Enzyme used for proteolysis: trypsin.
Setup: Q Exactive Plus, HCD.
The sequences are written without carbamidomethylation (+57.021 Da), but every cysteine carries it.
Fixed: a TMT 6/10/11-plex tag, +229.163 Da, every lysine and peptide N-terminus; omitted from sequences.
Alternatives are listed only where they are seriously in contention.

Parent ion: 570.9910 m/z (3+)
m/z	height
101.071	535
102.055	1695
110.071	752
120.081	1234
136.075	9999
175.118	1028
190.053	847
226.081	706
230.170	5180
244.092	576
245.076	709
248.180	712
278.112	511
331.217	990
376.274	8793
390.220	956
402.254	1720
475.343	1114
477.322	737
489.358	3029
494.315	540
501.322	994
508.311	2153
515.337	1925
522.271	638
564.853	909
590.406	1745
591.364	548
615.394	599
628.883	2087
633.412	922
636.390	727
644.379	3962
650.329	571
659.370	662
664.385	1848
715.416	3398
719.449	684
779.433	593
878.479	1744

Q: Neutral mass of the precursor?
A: Taking the proton mass 1.00728 off the m/z and then multiplying by 3 gives 1709.951 Da.

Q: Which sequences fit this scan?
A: {"TLGYVDEAGTVK": "almost certain"}

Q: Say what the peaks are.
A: {"immonium E": 102.055, "immonium Y": 136.075, "intact tag": 230.170, "b1": 331.217, "y1": 376.274, "y2": 475.343, "b3": 501.322, "y4-H2O": 615.394, "y4": 633.412, "a4": 636.390, "b4": 664.385, "b6": 878.479}